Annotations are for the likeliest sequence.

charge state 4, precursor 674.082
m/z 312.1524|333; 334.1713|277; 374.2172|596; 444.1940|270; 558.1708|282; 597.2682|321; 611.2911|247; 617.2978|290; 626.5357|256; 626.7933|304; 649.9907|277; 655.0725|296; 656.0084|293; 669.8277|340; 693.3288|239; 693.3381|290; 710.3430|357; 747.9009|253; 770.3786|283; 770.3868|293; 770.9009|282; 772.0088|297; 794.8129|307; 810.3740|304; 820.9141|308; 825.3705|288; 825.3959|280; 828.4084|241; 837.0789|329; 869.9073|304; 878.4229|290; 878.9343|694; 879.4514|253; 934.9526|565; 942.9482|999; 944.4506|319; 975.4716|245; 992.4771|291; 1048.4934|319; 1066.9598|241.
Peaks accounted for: {"y13 2+": 770.3868, "y15 2+ +TD": 878.4229, "y16 2+ +E": 942.9482, "y17 2+ +V": 992.4771, "b6": 710.3430, "y15-NH3 2+": 869.9073, "internal YGI": 334.1713}
Putative peptide: TQFYGIVETDEDNIIHSMVEKPK - uncertain, 60%; alternatively other - uncertain, 40%
Precursor neutral mass: 2692.299 Da

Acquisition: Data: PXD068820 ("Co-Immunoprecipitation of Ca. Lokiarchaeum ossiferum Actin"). Material from Candidatus Lokiarchaeum ossiferum was analysed. Conditions of this sample: material: formaldehyde-crosslinked cell lysate; treatment: IgG beads (control); extract: immunoprecipitation, on-bead digest. The peptides come from proteins digested with trypsin. The spectra were recorded on timsTOF HT.